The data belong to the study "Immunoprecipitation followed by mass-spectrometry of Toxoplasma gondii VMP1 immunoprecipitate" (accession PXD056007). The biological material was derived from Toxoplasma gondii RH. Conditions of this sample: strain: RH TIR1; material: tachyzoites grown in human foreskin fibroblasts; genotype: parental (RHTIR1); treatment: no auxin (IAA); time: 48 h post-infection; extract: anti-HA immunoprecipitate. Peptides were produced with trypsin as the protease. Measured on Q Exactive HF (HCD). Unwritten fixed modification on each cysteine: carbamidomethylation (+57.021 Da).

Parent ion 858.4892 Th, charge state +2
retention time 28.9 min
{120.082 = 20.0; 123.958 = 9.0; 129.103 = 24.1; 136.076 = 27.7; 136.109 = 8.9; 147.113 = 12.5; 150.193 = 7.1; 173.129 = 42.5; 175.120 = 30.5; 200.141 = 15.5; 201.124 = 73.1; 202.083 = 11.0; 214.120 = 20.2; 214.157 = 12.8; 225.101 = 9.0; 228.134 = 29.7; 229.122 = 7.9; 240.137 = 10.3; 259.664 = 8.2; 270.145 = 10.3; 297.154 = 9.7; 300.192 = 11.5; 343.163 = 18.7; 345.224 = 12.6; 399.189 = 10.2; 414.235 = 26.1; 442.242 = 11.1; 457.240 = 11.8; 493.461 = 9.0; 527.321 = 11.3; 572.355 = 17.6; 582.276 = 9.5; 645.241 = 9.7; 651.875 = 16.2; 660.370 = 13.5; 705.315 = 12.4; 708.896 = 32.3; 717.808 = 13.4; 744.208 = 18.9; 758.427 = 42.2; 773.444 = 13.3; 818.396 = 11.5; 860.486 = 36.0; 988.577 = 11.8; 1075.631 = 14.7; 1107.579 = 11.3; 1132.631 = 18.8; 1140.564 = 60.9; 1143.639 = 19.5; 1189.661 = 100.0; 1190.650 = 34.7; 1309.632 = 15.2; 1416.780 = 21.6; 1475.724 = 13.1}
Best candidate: SLVNLGGSKSISIS(+27.99)VAR, 0.80; alternatively SLVNLGGSKSIS(+27.99)ISVAR, 0.10
The site of the modification is ambiguous.
Protein: Keratin, type II cytoskeletal 1 (KRT1, P04264)
Taxon: Homo sapiens
Observed mass: 1714.964 Da
Ions assigned for the first candidate:
m/z 173.129: a2
m/z 175.120: y1
m/z 200.141: NL-CO internal
m/z 201.124: b2
m/z 202.083: GGS internal
m/z 214.120: VN internal
m/z 228.134: NL internal
m/z 300.192: b3
m/z 345.224: y3
m/z 414.235: b4
m/z 442.242: y4-H2O
m/z 527.321: b5
m/z 651.875: y13++
m/z 660.370: y6
m/z 708.896: y14++
m/z 758.427: y15++
m/z 773.444: y7
m/z 860.486: y8
m/z 988.577: y9
m/z 1132.631: y11
m/z 1143.639: b12
m/z 1189.661: y12
m/z 1416.780: y14